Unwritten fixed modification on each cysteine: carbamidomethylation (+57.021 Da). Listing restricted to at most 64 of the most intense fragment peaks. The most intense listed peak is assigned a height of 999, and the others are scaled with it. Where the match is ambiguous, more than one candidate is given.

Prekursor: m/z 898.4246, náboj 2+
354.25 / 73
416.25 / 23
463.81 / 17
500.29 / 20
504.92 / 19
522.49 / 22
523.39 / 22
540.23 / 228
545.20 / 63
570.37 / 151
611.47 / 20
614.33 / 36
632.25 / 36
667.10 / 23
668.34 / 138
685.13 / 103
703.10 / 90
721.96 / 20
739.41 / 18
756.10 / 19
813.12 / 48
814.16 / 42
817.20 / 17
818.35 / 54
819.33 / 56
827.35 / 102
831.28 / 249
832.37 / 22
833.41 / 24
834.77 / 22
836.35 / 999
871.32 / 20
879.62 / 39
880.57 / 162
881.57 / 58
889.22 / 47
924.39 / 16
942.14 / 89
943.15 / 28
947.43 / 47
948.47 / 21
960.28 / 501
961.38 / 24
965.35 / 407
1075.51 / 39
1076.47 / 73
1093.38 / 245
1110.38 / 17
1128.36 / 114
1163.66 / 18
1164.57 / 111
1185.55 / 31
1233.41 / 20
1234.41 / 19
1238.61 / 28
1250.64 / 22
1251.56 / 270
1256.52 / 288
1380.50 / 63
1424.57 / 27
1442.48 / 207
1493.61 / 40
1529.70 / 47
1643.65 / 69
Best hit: AACLESAQEPAGAWSNK[Label:13C(6)]
Match confidence: 0.99
Theoretical neutral mass: 1794.8302 Da | Precursor error: +2.5 ppm | Explained intensity: 84% | Bond coverage: 15 of 16 | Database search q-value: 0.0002 | From protein: Vigilin (Hdlbp, Q8VDJ3) | Protein positions: 51-67 | Observed mass: 1794.835 Da | Stretches of unproven order: none
Peak labels: 354.25: y3 +SNK[Label:13C(6)], 540.23: y4 +W, 668.34: y6 +GA, 739.41: y7 +A, 836.35: y8 +P, 965.35: y9 +E, 1093.38: y10 +Q, 1164.57: y11 +A, 1251.56: y12 +S, 1380.50: y13 +E, 1493.61: y14 +L, 827.35: y15++ +C, 416.25: b4, 545.20: b5 +E, 632.25: b6 +S, 703.10: b7 +A, 831.28: b8 +Q, 960.28: b9 +E, 1128.36: b11 +PA, 1185.55: b12 +G, 1256.52: b13 +A, 1442.48: b14 +W, 1529.70: b15 +S, 1643.65: b16 +N, 819.33: y8-NH3, 947.43: y9-H2O, 1075.51: y10-H2O, 1076.47: y10-NH3, 614.33: b6-H2O, 685.13: b7-H2O, 942.14: b9-H2O, 1110.38: b11-H2O, 1238.61: b13-H2O, 1424.57: b14-H2O, 832.37: b8 isotope, 943.15: b9-H2O isotope, 961.38: b9 isotope

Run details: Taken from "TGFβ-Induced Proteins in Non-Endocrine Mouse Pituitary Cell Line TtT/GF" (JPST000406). The origin of the sample is Mus musculus. Sample details: strain: TtT/GF; material: cultured cells; silac mix: vehicle (light) and SB431542 TGFβ receptor I inhibitor (heavy); fraction: fraction 4. The digest was prepared with trypsin. Instrument of acquisition: LTQ Orbitrap. The fragment scans are low resolution (about ±0.5 m/z).